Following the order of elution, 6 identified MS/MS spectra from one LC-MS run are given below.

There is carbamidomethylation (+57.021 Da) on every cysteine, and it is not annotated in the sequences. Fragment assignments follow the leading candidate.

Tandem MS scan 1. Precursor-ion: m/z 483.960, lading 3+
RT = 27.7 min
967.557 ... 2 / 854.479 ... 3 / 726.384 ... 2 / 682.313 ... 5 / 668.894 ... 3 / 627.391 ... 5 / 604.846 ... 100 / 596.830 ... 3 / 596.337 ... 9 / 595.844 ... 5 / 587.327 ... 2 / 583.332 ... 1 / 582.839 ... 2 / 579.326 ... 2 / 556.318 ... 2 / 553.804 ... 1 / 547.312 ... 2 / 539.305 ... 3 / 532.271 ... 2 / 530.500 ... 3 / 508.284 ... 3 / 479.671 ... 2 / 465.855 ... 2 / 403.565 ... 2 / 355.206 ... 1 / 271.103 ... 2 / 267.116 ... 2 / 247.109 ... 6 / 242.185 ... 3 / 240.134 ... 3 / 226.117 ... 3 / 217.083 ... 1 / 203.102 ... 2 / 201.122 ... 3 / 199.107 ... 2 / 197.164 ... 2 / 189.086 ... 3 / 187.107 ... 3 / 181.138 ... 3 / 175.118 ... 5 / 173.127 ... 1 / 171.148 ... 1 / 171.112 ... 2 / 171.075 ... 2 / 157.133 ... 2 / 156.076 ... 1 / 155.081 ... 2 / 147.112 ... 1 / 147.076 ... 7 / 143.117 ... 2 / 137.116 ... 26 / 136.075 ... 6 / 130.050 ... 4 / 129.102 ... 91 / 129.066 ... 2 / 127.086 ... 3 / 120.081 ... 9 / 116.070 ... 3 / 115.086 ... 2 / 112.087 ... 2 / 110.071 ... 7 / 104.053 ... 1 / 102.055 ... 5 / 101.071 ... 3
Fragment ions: 175.118 y1 +R, 508.284 y4 +YLG, 579.326 y5 +A, 726.384 y6 +F, 854.479 y7 +K, 556.318 y9^2 +TR, 604.846 y10^2 +P, 403.565 y10^3, 668.894 y11^2 +K, 242.185 b2 +LK, 547.312 y9-H2O^2, 595.844 y10-H2O^2, 596.337 y10-NH3^2, 355.206 int(PTR), 112.087 imm R-NH3, 120.081 imm F, 136.075 imm Y
Interpretation: LKPTRKFAYLGR
Confidence: 99%
Explained intensity: 40% | Protein: Large ribosomal subunit protein uL13 (RPL13A, P40429) | Residues: 129-140

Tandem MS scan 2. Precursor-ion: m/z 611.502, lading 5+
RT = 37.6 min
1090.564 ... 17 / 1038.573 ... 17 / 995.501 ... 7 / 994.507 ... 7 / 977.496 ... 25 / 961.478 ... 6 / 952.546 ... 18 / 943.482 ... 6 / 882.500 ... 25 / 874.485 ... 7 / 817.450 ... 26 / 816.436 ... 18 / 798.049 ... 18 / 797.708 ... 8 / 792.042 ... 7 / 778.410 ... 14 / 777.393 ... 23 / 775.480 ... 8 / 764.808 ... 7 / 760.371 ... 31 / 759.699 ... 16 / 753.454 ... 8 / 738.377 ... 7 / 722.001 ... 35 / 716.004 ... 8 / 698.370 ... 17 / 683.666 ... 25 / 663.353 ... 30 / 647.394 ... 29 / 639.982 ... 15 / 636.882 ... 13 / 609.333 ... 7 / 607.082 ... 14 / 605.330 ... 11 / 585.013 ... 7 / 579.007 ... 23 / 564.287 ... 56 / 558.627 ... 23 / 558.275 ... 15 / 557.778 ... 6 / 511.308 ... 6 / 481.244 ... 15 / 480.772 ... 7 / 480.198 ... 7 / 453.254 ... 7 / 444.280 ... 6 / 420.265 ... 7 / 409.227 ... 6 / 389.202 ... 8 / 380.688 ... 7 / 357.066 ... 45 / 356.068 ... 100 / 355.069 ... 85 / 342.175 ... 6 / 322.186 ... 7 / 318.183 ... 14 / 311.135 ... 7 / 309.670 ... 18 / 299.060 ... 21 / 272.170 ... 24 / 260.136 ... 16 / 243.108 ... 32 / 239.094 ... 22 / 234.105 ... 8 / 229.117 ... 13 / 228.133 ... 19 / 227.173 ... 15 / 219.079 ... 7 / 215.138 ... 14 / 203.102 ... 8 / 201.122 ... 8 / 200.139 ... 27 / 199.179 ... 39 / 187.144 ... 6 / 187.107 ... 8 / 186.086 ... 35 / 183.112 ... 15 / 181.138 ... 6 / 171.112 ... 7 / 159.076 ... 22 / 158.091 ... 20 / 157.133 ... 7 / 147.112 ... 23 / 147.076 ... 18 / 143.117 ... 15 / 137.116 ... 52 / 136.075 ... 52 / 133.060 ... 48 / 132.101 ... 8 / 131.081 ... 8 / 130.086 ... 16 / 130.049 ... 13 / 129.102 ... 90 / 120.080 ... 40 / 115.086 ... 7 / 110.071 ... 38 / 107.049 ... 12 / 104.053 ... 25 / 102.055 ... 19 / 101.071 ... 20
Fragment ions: 147.112 y1 +K, 183.112 y3^2 +AF, 775.480 y7, 511.308 y9^2 +FV, 558.627 y14^3, 639.982 y16^3 +ED, 683.666 y17^3 +M, 722.001 y18^3 +D, 759.699 y19^3 +L, 797.708 y20^3 +N, 322.186 b3 +LAH, 564.287 b6 +GGQ, 663.353 b7 +V, 777.393 b8 +N, 389.202 b8^2, 129.102 y1-H2O, 130.086 y1-NH3, 760.371 b8-NH3, 380.688 b8-NH3^2, 157.133 a2, 243.108 int(GGQ), 342.175 int(QVN), 101.071 imm Q, 102.055 imm E, 104.053 imm M, 110.071 imm H, 120.080 imm F, 798.049 y20^3 iso1
Interpretation: LAHGGQVNLDMEDHRDEDFVKPKGAFK
Confidence: 99%
Explained intensity: 34% | Protein: NSFL1 cofactor p47 (NSFL1C, Q9UNZ2) | Residues: 225-251

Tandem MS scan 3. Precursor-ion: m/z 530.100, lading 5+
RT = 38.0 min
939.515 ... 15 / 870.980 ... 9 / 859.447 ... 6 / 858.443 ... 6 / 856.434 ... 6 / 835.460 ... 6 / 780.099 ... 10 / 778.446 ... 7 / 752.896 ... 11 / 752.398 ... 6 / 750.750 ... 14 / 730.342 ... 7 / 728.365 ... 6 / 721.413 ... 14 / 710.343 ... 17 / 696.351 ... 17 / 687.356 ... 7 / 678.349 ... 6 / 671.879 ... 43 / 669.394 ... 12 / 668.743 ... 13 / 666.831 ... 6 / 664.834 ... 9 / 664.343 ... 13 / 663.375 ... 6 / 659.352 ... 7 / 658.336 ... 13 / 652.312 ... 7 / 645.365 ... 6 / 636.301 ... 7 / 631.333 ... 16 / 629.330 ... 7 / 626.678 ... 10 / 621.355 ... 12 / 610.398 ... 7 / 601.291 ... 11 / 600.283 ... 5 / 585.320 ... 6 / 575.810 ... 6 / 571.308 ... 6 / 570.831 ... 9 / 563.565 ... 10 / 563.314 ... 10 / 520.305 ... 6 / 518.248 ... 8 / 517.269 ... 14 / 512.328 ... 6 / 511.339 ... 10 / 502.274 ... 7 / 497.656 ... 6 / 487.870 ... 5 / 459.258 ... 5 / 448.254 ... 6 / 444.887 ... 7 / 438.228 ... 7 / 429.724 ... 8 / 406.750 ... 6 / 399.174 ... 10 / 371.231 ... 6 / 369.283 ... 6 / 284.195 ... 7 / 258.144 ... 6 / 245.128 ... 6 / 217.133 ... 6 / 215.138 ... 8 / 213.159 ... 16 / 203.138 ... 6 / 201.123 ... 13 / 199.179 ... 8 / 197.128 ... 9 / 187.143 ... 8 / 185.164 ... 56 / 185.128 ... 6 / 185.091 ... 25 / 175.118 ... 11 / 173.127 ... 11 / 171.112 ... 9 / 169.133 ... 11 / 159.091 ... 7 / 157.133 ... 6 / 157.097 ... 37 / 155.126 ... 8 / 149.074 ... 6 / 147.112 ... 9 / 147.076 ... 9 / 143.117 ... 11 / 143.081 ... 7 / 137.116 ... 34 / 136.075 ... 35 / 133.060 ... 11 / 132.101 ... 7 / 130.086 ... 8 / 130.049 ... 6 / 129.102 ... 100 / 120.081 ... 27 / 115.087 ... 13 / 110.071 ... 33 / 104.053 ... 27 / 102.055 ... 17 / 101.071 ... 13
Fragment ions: 175.118 y1 +R, 520.305 y9^2, 570.831 y10^2 +T, 621.355 y11^2 +T, 671.879 y12^2 +T, 448.254 y12^3, 721.413 y13^2 +V, 835.460 y15^2 +DI, 870.980 y16^2 +A, 939.515 y17^2 +H, 626.678 y17^3, 750.750 y20^3 +PFK, 213.159 b2 +VI, 185.164 a2, 110.071 imm H, 120.081 imm F
Interpretation: VIPSPFKHADIVTTTTHKTLRGAR
Confidence: 90%
Explained intensity: 24% | Protein: Serine hydroxymethyltransferase, mitochondrial (SHMT2, P34897) | Residues: 263-286

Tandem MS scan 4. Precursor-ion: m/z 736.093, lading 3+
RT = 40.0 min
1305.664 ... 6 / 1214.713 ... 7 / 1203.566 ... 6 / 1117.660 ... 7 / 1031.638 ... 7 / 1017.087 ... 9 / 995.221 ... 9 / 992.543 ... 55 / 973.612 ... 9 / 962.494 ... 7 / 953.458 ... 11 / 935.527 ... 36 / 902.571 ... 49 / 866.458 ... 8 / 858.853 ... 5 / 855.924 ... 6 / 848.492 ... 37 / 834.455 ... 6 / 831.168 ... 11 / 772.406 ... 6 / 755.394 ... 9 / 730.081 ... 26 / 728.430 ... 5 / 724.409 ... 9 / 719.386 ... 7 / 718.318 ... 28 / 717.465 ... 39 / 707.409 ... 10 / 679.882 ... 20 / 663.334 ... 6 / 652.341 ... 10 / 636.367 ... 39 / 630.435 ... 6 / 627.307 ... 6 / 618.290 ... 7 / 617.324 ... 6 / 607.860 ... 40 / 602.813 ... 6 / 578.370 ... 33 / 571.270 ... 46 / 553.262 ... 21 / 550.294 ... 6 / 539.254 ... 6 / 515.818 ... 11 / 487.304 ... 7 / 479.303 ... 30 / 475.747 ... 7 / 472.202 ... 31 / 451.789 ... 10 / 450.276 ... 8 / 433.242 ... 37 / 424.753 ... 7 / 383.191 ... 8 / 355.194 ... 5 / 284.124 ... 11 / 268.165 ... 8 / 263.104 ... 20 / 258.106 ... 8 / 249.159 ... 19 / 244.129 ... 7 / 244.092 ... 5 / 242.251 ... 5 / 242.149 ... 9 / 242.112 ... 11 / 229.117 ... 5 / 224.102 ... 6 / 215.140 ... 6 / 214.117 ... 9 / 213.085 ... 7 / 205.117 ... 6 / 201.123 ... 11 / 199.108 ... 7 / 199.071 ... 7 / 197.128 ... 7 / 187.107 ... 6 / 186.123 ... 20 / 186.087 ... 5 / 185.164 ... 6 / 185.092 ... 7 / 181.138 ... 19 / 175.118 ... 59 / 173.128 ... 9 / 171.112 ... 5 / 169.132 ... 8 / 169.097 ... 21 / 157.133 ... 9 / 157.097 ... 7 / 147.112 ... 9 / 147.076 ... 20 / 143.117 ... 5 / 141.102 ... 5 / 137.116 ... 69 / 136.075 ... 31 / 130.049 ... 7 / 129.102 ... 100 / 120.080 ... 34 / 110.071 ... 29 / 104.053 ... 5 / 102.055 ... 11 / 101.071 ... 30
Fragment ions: 175.118 y1 +R, 630.435 y5, 717.465 y6 +S, 902.571 y8 +GK, 451.789 y8^2, 973.612 y9 +A, 487.304 y9^2, 515.818 y10^2 +G, 1117.660 y11 +S, 1214.713 y12 +P, 607.860 y12^2, 636.367 y13^2 +G, 679.882 y14^2 +S, 130.049 b1 +(+42.01)-S, 284.124 b3 +GP, 848.492 b8, 424.753 b8^2, 935.527 b9 +S, 992.543 b10 +G, 617.324 b13^2 +PSG, 102.055 a1, 730.081 prec-H2O^3, 186.087 int(GAG), 224.102 int(SGP-H2O), 242.112 int(SGP), 355.194 int(LSGP), 450.276 int(PRPV)
Interpretation: (+42.01)-SGPRPVVLSGPSGAGKSTLLKR
Confidence: 99%
Explained intensity: 34% | Protein: Guanylate kinase (GUK1, Q16774) | Residues: 2-23

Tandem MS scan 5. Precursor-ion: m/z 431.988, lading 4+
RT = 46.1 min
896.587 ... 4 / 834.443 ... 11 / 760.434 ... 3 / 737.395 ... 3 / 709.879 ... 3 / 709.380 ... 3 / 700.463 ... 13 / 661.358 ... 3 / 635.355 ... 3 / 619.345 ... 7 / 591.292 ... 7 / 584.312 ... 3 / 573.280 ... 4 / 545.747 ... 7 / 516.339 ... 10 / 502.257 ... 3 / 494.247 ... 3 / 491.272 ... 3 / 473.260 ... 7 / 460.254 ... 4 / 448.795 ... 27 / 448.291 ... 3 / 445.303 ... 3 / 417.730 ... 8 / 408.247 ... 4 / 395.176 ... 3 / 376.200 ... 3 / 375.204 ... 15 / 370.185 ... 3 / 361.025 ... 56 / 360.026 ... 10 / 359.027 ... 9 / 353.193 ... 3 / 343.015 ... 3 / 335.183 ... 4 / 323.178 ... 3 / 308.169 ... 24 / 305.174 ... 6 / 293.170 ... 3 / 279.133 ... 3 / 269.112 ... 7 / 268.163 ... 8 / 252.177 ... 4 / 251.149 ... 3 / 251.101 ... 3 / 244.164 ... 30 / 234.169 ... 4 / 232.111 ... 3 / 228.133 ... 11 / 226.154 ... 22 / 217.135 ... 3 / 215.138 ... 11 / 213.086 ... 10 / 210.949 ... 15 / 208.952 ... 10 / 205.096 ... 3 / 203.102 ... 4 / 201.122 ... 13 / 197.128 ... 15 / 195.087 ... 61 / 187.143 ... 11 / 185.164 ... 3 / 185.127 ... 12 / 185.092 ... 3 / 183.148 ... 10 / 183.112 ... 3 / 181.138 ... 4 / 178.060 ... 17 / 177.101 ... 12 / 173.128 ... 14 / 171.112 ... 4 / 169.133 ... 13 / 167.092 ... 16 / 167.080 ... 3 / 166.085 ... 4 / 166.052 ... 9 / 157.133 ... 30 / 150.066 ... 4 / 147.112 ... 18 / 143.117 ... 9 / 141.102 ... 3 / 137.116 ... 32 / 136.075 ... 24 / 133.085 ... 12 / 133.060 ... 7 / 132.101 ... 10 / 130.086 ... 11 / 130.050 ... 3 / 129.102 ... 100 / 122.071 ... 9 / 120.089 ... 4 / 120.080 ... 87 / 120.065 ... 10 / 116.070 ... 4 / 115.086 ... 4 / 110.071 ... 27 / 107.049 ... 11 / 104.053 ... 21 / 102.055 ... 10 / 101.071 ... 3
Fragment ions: 147.112 y1 +K, 244.164 y2 +P, 375.204 y3 +M, 737.395 y6 +SFK, 834.443 y7 +P, 417.730 y7^2, 709.380 y12^2, 473.260 y12^3, 195.087 b2 +GH, 308.169 b3 +L, 760.434 b7, 129.102 y1-H2O, 130.086 y1-NH3, 226.154 y2-H2O, 167.092 a2, 460.254 int(PSFK), 591.292 int(PSFKM), 101.071 imm Q, 104.053 imm M, 110.071 imm H, 120.080 imm F, 709.879 y12^2 iso1
Interpretation: GHLPKVQMPSFKMPK
Confidence: 99%
Explained intensity: 43% | Protein: Protein AHNAK2 (AHNAK2, Q8IVF2)

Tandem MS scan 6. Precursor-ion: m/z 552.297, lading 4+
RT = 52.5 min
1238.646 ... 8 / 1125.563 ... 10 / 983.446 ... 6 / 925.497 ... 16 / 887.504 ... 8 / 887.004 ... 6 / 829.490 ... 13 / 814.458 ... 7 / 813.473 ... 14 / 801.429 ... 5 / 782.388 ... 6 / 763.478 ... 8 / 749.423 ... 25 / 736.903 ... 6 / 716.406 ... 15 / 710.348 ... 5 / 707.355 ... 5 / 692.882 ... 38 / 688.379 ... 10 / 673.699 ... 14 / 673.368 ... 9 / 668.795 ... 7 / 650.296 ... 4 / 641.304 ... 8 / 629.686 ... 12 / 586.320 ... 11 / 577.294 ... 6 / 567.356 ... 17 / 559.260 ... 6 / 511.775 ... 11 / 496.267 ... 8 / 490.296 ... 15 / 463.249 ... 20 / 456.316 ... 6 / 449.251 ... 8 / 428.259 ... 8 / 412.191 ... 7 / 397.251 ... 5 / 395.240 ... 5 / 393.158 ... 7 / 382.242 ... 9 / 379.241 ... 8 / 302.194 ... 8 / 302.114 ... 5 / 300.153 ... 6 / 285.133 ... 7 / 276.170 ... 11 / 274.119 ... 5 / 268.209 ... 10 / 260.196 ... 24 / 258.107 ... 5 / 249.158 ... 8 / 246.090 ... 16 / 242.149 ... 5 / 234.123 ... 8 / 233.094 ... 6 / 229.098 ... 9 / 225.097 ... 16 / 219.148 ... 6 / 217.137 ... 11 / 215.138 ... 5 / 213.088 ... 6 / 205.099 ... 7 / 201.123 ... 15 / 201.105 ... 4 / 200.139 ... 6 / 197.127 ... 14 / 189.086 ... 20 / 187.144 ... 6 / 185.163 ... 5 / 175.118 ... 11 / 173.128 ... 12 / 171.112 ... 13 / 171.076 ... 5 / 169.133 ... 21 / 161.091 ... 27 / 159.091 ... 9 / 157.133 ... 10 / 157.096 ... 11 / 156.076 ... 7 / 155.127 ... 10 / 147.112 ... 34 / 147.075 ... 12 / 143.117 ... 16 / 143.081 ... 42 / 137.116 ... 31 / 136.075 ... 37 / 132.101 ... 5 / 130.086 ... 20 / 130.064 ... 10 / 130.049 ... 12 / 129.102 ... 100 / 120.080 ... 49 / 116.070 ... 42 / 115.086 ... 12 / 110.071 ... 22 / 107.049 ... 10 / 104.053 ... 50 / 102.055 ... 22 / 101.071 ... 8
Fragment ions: 147.112 y1 +K, 260.196 y2 +I, 456.316 y4 +PV, 586.320 y10^2, 692.882 y13^2 +GGV, 749.423 y14^2 +I, 813.473 y15^2 +K, 887.004 y16^2 +F, 629.686 y17^3 +N, 673.368 y18^3 +M, 189.086 b2 +ST, 129.102 y1-H2O, 130.086 y1-NH3, 171.076 b2-H2O, 302.114 b3-H2O, 161.091 a2, 393.158 int(MNF), 102.055 imm E, 104.053 imm M, 120.080 imm F, 673.699 y18^3 iso1, 887.504 y16^2 iso1
Interpretation: STMNFKIGGVTERMPTPVIK
Confidence: 99%
Explained intensity: 37% | Protein: Fumarate hydratase, mitochondrial (FH, P07954) | Residues: 75-94

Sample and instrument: This one is from Homo sapiens. Sample conditions: material: cell lysate; method: SILAC, Q Exactive; silac pair: MCF-10A vs MCF-7. The digestion used trypsin. Ion dissociation was performed by HCD.